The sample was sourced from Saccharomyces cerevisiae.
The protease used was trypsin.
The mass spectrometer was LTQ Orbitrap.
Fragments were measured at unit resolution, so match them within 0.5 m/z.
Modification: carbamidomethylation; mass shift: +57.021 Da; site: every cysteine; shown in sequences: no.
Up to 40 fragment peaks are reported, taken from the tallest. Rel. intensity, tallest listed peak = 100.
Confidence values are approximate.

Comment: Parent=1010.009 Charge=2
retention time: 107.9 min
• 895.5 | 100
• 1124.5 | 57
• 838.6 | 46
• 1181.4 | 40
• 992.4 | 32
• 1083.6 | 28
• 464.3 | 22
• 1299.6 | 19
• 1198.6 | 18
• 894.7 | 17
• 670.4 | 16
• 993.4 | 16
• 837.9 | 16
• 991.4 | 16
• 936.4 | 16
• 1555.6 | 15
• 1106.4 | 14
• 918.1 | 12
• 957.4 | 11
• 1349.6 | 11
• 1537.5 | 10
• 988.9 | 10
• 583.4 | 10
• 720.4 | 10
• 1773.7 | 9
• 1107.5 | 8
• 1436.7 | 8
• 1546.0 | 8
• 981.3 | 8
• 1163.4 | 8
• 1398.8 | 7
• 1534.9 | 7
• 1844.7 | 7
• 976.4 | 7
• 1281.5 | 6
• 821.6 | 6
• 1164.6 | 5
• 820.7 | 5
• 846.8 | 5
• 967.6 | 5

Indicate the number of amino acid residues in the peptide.
The peptide is 19 residues long.

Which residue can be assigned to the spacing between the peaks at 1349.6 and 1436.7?
Subtraction gives 87.1, which matches the residue mass of serine (S) (87.0).

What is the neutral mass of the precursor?
2018.003 Da, from (m/z − 1.00728) × 2.

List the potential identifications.
NVIFFVTDGMGPASLSMAR[+6.0201]
Confidence: secure, 99%

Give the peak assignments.
y9 895.5
b10 1124.5
y8 838.6
b11 1181.4
y11 1083.6
y13 1299.6
y12 1198.6
y17-H2O++ 894.7
y6 670.4
y16-H2O++ 837.9
b8 936.4
b13 1349.6
y5 583.4
b6 720.4
b14 1436.7
b11-H2O 1163.4
y14 1398.8
b9-NH3 976.4
y13-H2O 1281.5
b7 821.6
y16++ 846.8

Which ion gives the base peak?
m/z 895.5 is y9: the last 9 residues (GPASLSMAR), charge 1+.

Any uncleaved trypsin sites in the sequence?
No.

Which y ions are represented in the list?
y5, y6, y8, y9, y11, y12, y13, y14 and y16.

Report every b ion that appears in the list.
b6, b7, b8, b10, b11, b13 and b14.